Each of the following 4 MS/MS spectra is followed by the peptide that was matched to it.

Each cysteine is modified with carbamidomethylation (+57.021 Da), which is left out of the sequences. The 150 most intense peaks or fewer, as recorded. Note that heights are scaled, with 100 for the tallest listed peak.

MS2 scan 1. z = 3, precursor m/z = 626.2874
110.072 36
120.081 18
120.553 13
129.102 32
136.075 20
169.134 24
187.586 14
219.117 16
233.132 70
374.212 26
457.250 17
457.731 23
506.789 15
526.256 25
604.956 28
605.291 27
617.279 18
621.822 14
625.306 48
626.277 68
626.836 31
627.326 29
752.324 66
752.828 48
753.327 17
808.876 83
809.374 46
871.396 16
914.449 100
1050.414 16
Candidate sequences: {"M(ox)LLYECHPTVCPAGGR": "fairly confident"}
Formula: C79H125N23O24S3; Calculated monoisotopic mass: 1875.8430 Da; Share of listed intensity explained: 65%
Ions assigned:
  457.250 y_5
  617.279 y_6
  914.449 y_9
  457.731 y_9^2+
  526.256 y_10^2+
  752.324 y_13^2+
  808.876 y_14^2+
  374.212 b_3
  233.132 a_2
  604.956 parent-CH4SO^3+
  110.072 immonium H
  136.075 immonium Y
  605.291 parent-CH4SO^3+ M+1
  752.828 y_13^2+ M+1
  753.327 y_13^2+ M+2
  809.374 y_14^2+ M+1

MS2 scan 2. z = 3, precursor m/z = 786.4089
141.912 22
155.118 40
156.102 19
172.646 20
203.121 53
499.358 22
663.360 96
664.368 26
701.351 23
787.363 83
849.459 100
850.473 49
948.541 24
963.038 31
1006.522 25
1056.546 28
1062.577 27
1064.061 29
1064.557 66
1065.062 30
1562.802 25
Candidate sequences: {"VMDSPERPVVNANVSVPLMFR": "fairly confident"}
Formula: C103H169N29O30S2; Calculated monoisotopic mass: 2356.2032 Da; Share of listed intensity explained: 61%
Ions assigned:
  663.360 y_5
  849.459 y_7
  948.541 y_8
  1062.577 y_9
  963.038 y_17^2+
  1006.522 y_18^2+
  1064.061 y_19^2+
  203.121 a_2
  664.368 y_5 M+1
  1064.557 y_19^2+ M+1
  1065.062 y_19^2+ M+2

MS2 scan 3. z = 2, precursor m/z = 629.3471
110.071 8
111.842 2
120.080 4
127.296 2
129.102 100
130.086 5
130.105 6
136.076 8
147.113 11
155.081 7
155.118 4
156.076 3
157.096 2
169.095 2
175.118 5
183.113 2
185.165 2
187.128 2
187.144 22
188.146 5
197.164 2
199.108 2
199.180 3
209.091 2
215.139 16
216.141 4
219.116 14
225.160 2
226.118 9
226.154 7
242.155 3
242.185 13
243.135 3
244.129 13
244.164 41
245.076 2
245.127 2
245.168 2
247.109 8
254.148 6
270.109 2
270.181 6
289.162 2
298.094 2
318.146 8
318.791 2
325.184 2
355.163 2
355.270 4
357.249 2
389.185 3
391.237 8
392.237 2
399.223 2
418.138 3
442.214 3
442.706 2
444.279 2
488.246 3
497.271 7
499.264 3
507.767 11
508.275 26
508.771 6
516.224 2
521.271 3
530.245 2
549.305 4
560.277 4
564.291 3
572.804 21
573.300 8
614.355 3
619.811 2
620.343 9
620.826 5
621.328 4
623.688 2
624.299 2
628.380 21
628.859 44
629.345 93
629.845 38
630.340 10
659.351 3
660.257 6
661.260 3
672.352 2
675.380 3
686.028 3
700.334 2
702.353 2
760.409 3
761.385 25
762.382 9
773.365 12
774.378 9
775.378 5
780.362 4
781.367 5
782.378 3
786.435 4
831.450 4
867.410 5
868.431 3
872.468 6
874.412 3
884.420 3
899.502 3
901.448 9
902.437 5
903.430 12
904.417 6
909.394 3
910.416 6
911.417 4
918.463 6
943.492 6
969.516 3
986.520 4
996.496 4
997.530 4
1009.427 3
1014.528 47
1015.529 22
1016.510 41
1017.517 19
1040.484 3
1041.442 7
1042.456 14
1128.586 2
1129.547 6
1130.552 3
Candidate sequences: {"IKLECEQIPK": "confident"}
Formula: C55H96N14O17S; Calculated monoisotopic mass: 1256.6799 Da; Share of listed intensity explained: 49%
Ions assigned:
  147.113 y_1
  244.164 y_2
  357.249 y_3
  614.355 y_5
  903.430 y_7
  1016.510 y_8
  572.804 y_9^2+
  242.185 b_2
  355.270 b_3
  901.448 b_7
  1014.528 b_8
  507.767 b_8^2+
  129.102 y_1-H2O
  130.086 y_1-NH3
  226.154 y_2-H2O
  564.291 y_9-NH3^2+
  225.160 b_2-NH3
  884.420 b_7-NH3
  442.214 b_7-H2O^2+
  442.706 b_7-NH3^2+
  620.343 parent-H2O^2+
  620.826 parent-NH3^2+
  629.345 parent^2+
  418.138 internal CEQ
  130.105 y_1-H2O M+1
  245.168 y_2 M+1
  573.300 y_9^2+ M+1
  621.328 parent-NH3^2+ M+1
  629.845 parent^2+ M+1
  1015.529 b_8 M+1
  1017.517 y_8 M+1

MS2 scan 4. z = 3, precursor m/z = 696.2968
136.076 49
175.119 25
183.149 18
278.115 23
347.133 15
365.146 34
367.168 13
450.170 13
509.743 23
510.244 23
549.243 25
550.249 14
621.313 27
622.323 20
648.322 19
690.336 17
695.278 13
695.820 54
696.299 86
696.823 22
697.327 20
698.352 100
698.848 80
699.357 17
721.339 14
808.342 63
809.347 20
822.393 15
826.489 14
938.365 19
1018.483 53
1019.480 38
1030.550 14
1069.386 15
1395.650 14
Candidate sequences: {"LYCEEDQMPICVVCDR": "fairly confident"}
Formula: C85H135N23O30S4; Calculated monoisotopic mass: 2085.8628 Da; Share of listed intensity explained: 39%
Ions assigned:
  175.119 y_1
  450.170 y_3
  549.243 y_4
  648.322 y_5
  808.342 y_6
  1018.483 y_8
  509.743 y_8^2+
  938.365 b_7
  1069.386 b_8
  136.076 immonium Y
  510.244 y_8^2+ M+1
  550.249 y_4 M+1
  809.347 y_6 M+1
  1019.480 y_8 M+1

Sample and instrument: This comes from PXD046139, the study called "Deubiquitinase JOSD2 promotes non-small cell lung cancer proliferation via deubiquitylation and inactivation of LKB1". The sample was sourced from Homo sapiens. The study asks how the deubiquitinase JOSD2 promotes non-small cell lung cancer growth, and it identifies LKB1 as a substrate whose kinase activity JOSD2 suppresses. Experimental condition: material: cell lysate affinity pull-down. Proteins were proteolysed with trypsin. The peptide ions were fragmented by HCD; the mass spectrometer was Q Exactive Plus.